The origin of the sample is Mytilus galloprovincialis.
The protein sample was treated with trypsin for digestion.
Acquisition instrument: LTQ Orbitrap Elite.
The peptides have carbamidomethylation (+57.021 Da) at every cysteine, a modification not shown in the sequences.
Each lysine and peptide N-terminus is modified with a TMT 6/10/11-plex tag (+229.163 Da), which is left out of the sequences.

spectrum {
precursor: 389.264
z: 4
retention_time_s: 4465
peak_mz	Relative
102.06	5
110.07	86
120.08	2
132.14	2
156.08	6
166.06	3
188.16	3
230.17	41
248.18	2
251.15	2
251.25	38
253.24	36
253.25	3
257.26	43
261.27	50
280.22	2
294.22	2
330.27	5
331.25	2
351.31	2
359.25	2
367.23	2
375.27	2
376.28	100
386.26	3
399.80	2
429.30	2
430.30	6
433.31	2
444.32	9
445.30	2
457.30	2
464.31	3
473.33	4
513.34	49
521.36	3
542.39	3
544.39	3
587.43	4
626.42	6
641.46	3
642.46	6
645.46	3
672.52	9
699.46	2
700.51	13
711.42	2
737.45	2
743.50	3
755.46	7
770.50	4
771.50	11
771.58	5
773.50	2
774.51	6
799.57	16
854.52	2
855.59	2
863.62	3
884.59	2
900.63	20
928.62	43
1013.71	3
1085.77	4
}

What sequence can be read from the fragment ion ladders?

With a charge of 4+, the precursor at m/z 389.264 amounts to 1553.027 Da as a neutral molecule.

Series: y; read from: C-terminus; start: water plus a proton (19.018):
y1 376.28: +357.26 = K(+229.16)
y2 513.34: +137.06 = H
y3 626.42: +113.08 = L/I
y4 755.46: +129.04 = E
y5 854.52: +99.06 = V
From: last y ion; to: whole peptide (MH+); difference: 699.51 = maybe K(+229.16) + L/I, after taking off the terminal +229.16; order not shown

The b ions, taken from the N-terminus, build up from a proton (1.007):
b1 587.43: +586.42 = K(+229.16) with the terminal +229.16
b2 700.51: +113.08 = L/I
b3 799.57: +99.06 = V
b4 928.62: +129.05 = E
From the last b ion to the whole peptide (MH+, less water): 607.40 = a gap, left open

The matching peptide is KIVELHK; 1553.027 Da is its calculated mass. Caveat: nothing in these steps tells L from I.

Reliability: confident, 99%
Matched peaks:
y(1): 376.28
imm(H): 110.07
y(2): 513.34
b(4): 928.62
tag ion: 230.17
a(4): 900.63
b(3): 799.57
b(2): 700.51
a(2): 672.52
y(4): 755.46
y(3): 626.42
imm(E): 102.06
a(3): 771.58
b(1): 587.43
b(5)++: 521.36
y(4)-H2O: 737.45
y(1)-NH3: 359.25
y(5): 854.52
int(LH): 251.15
b(1)++: 294.22